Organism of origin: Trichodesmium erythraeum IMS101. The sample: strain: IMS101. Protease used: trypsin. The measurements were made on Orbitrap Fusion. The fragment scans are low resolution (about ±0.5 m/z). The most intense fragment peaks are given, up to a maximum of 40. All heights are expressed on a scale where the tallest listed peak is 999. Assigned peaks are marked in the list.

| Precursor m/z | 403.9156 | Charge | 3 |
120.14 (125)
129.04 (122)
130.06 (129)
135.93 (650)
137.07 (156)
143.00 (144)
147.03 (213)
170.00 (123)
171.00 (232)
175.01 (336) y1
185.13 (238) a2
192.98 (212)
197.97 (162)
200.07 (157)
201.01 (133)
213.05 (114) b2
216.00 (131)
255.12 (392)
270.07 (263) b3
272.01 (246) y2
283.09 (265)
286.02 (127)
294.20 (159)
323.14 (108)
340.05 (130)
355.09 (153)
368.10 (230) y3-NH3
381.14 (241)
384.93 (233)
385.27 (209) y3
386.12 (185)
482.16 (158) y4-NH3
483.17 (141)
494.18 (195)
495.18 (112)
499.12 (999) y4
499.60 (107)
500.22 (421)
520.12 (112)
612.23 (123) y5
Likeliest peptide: VIGINTLNLPR
Certainty: 0.99
Competing matches: nothing close
Molecular formula: C54H96N16O15 | Calculated monoisotopic mass: 1208.7241 Da | Mass error: +0.7 ppm | Intensity explained: 34% | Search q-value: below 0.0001 | Source protein: Large ribosomal subunit protein uL23 (rplW, Q110A9) | Observed mass: 1208.725 Da | Order not fixed by the main ion series: V1-I2, I4-T6